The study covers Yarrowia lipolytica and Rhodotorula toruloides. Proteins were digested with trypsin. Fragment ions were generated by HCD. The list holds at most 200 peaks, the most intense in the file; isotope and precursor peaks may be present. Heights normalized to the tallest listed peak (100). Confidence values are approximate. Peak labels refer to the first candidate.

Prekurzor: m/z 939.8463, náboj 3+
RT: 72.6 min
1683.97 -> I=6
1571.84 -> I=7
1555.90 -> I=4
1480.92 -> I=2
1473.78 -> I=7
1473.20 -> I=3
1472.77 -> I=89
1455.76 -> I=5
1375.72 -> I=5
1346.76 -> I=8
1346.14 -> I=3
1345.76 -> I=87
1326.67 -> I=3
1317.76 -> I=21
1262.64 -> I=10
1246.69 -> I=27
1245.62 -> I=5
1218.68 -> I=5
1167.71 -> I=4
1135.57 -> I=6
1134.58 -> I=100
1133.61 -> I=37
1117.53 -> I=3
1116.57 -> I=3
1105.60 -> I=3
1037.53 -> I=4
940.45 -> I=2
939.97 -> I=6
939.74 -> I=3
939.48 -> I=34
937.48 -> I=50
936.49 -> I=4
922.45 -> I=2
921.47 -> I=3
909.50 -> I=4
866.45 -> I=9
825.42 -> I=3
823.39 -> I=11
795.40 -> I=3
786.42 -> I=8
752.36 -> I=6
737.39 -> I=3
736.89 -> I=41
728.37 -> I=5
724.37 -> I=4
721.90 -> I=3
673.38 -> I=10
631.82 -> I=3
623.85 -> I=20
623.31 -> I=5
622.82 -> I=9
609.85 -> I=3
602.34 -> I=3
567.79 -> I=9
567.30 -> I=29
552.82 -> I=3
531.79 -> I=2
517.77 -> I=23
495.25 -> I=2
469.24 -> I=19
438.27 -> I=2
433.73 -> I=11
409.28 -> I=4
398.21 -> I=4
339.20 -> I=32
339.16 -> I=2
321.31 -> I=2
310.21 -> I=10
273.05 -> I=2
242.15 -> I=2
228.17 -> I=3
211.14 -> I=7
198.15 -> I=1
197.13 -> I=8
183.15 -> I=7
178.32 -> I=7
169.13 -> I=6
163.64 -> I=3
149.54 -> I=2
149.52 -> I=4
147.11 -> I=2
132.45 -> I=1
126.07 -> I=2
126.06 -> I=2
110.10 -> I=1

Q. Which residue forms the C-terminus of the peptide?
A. Residue: lysine (K).

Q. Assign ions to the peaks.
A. 147.11 y(1) +K, 495.25 y(4) +NAY, 623.31 y(5) +Q, 752.36 y(6) +E, 823.39 y(7) +A, 936.49 y(8) +I, 1037.53 y(9) +T, 1134.58 y(10) +P, 567.79 y(10)^2, 1262.64 y(11) +Q, 631.82 y(11)^2, 1375.72 y(12) +L, 1472.77 y(13) +P, 736.89 y(13)^2, 1571.84 y(14) +V, 786.42 y(14)^2, 724.37 b(6), 795.40 b(7) +A, 398.21 b(7)^2, 866.45 b(8) +A, 433.73 b(8)^2, 937.48 b(9) +A, 469.24 b(9)^2, 517.77 b(10)^2 +P, 1133.61 b(11) +V, 567.30 b(11)^2, 1246.69 b(12) +I, 623.85 b(12)^2, 1345.76 b(13) +V, 673.38 b(13)^2, 721.90 b(14)^2 +P, 1555.90 b(15) +L, 1683.97 b(16) +Q, 1245.62 y(11)-NH3, 622.82 y(11)-H2O^2, 1455.76 y(13)-NH3, 728.37 y(13)-NH3^2, 1116.57 b(11)-NH3, 1317.76 a(13), 169.13 int PV-CO, 183.15 int PL-CO, 197.13 int PV, 211.14 int PL, 242.15 int LQ, 310.21 int PVI, 339.20 int PLQ, 409.28 int PVIV, 438.27 int VPLQ, 737.39 y(13)^2 isotope, 1135.57 y(10) isotope, 1346.76 b(13) isotope, 1473.78 y(13) isotope

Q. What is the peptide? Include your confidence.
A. RNEPQVAAAPVIVPLQPTIAEQNAYK (confidence 99%)